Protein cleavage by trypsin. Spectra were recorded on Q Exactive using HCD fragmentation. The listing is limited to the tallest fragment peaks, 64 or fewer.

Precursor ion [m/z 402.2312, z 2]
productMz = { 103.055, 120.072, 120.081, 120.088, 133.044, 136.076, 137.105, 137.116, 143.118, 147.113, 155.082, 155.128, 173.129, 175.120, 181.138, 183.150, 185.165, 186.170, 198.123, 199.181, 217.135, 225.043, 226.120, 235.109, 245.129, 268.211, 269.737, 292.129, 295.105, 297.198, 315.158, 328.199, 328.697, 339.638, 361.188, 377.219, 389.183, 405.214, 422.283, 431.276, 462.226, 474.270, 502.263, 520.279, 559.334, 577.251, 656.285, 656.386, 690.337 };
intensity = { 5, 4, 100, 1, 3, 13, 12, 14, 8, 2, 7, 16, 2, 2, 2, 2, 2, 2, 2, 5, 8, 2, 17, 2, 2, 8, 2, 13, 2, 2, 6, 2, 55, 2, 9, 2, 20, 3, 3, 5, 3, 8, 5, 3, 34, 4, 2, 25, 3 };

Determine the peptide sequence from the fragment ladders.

The precursor's neutral mass is 802.448 Da, given m/z 402.2312 and charge 2+.

Reading from the C-terminal end, the y series starts at water plus a proton (19.018):
y1 155.128: +136.110 = K(+8.01)
y2 268.211: +113.083 = L/I
y3 431.276: +163.065 = Y
y(n) 559.334: +128.058 = tentatively Q, or A + G, order unknown
y(n) 656.386: +97.052 = P
Last y ion to whole peptide (MH+): 147.07 = F

What the steps support is FP(128.058 Da)YLK(+8); they leave the rest open. L = Leu or Ile.

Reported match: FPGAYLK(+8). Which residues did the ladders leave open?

128.058 = GA (calculated 128.059)
The whole peptide comes to 802.447 Da, against 802.448 measured.

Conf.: 0.98
Peak labels: 155.128 [y1 +K(+8)]; 268.211 [y2 +L]; 431.276 [y3 +Y]; 559.334 [y5 +GA]; 656.386 [y6 +P]; 328.697 [y6^2]; 245.129 [b2 +FP]; 137.116 [y1-H2O]; 217.135 [a2]; 155.082 [int. PG]; 226.120 [int. PGA]; 235.109 [int. AY]; 292.129 [int. GAY]; 389.183 [int. PGAY]; 405.214 [int. GAYL]; 120.081 [Imm-F]; 136.076 [Imm-Y]